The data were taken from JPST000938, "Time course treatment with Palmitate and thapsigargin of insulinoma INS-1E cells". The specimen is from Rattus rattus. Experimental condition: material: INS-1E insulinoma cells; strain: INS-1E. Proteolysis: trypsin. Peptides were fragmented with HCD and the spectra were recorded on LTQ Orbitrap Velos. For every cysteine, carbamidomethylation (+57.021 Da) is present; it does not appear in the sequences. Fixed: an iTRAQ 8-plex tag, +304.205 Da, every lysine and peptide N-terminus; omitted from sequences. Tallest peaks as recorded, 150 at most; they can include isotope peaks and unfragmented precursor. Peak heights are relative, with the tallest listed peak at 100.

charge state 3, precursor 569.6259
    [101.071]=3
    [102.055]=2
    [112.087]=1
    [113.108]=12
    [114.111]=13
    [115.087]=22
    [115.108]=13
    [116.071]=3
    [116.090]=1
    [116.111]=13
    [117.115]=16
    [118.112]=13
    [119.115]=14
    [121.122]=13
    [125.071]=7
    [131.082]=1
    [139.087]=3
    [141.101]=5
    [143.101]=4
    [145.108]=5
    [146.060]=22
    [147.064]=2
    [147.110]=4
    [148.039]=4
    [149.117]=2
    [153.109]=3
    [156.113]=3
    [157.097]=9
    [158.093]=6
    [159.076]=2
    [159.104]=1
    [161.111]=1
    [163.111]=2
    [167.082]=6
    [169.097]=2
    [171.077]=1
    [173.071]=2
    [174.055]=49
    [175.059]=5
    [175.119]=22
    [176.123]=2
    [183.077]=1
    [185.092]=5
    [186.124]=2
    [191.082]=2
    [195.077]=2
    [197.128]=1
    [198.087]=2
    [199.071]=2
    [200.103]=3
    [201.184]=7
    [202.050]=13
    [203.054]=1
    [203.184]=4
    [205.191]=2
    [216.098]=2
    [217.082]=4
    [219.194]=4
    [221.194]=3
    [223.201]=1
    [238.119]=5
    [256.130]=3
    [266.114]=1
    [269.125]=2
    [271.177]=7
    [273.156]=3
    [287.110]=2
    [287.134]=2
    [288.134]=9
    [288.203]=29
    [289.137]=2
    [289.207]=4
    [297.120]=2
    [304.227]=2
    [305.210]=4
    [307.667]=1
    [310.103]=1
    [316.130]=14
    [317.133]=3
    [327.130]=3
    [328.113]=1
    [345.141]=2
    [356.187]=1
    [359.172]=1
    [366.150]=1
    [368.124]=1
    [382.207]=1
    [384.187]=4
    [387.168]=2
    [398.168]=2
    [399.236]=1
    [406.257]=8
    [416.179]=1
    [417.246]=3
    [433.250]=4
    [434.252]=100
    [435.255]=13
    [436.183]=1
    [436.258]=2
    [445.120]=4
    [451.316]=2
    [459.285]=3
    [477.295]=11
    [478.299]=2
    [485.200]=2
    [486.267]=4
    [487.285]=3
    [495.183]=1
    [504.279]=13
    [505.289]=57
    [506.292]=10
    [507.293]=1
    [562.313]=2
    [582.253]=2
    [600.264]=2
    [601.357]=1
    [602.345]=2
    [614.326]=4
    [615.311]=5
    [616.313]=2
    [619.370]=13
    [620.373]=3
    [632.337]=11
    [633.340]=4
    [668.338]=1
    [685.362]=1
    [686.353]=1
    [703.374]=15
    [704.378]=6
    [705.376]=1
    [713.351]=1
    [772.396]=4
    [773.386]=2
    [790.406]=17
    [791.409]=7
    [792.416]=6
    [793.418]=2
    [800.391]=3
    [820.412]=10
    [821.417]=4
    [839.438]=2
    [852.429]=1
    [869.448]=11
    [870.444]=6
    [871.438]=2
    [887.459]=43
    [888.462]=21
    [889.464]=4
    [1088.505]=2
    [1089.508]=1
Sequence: EAPW(+31.99)PSAQSEIR - 90%
Modified residues: dioxidation on W4; Calculated mass: 1705.8578 Da; Explained intensity: 73%; Source protein: GTPase activating protein and VPS9 domains 1 (Gapvd1, A0A8I5Y674); Order not shown by the fragments: none
Fragment matches:
434.252,b1
505.289,b2
887.459,y8
288.203,y2
175.119,y1
888.462,y8 isotope
790.406,y7
117.115,tag reporter
703.374,y6
119.115,tag reporter
316.130,internal PW(+31.99)
118.112,tag reporter
114.111,tag reporter
121.122,tag reporter
435.255,b1 isotope
504.279,y4
115.108,tag reporter
116.111,tag reporter
113.108,tag reporter
632.337,y5
477.295,a2
869.448,y8-H2O
820.412,b4
506.292,b2 isotope
157.097,internal PS-CO
288.134,internal PW(+31.99)-CO
406.257,a1
791.409,y7 isotope
271.177,y2-NH3
167.082,internal PS-H2O
870.444,y8-H2O isotope
158.093,y1-NH3
704.378,y6 isotope
792.416,a4
185.092,internal PS
238.119,internal PSA-H2O
615.311,y5-NH3
141.101,internal AP-CO
384.187,internal PSAQ
889.464,y8 2nd isotope
305.210,intact tag
821.417,b4 isotope
614.326,y5-H2O
486.267,y4-H2O
772.396,y7-H2O
289.207,y2 isotope
217.082,internal SE
633.340,y5 isotope
256.130,internal PSA
200.103,internal AQ
417.246,y3
101.071,imm Q
487.285,b2-H2O
327.130,internal QSE-H2O
317.133,internal PW(+31.99) isotope
345.141,internal QSE
287.134,internal SAQ
269.125,internal SAQ-H2O
102.055,imm E
387.168,internal APW(+31.99)
773.386,y7-NH3
199.071,internal SE-H2O
600.264,internal PSAQSE
478.299,a2 isotope
169.097,internal AP
602.345,b3
216.098,internal QS
871.438,y8-H2O 2nd isotope
1088.505,y9-NH3
159.076,internal SA
616.313,y5-NH3 isotope
198.087,internal QS-H2O
289.137,internal PW(+31.99)-CO isotope
176.123,y1 isotope
436.258,b1 2nd isotope
793.418,a4 isotope
685.362,y6-H2O
399.236,y3-H2O
112.087,imm R-NH3
705.376,y6 2nd isotope
507.293,b2 2nd isotope
307.667,y5-H2O++
416.179,internal AQSE
1089.508,y9-NH3 isotope
131.082,internal SA-CO
686.353,y6-NH3